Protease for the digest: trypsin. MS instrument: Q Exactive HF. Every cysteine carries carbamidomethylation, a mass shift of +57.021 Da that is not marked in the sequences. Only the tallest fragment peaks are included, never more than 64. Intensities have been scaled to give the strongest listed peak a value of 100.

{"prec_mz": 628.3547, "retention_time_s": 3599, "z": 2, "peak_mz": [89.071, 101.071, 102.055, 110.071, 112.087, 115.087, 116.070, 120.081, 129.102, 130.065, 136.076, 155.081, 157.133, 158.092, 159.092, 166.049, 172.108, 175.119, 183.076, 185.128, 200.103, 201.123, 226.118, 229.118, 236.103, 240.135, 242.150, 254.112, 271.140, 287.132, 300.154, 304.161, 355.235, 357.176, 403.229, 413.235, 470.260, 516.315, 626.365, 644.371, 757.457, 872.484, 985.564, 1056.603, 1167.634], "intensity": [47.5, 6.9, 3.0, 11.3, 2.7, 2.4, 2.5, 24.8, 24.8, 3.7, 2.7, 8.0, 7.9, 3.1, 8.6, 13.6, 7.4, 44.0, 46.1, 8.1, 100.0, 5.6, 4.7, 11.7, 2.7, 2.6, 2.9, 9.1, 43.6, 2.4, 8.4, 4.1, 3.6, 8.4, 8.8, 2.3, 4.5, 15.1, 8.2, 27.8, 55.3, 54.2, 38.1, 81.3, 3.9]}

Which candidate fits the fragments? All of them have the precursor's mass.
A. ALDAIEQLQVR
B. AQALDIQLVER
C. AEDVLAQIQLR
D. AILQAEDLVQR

The peptide is AQALDIQLVER (B).

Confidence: 99%
Peak identities:
101.071  imm(Q)
102.055  imm(E)
112.087  imm(R-NH3)
157.133  internal-AL-CO
158.092  y1-NH3
172.108  a2
175.119  y1
183.076  b2-NH3
185.128  internal-AL
200.103  b2
201.123  internal-LD-CO
229.118  internal-LD
242.150  internal-IQ
254.112  b3-NH3
271.140  b3
287.132  y2-NH3
300.154  internal-ALD
304.161  y2
355.235  internal-IQL
357.176  internal-DIQ
403.229  y3
470.260  internal-LDIQ
516.315  y4
626.365  y5-H2O
644.371  y5
757.457  y6
872.484  y7
985.564  y8
1056.603  y9
1167.634  y10-NH3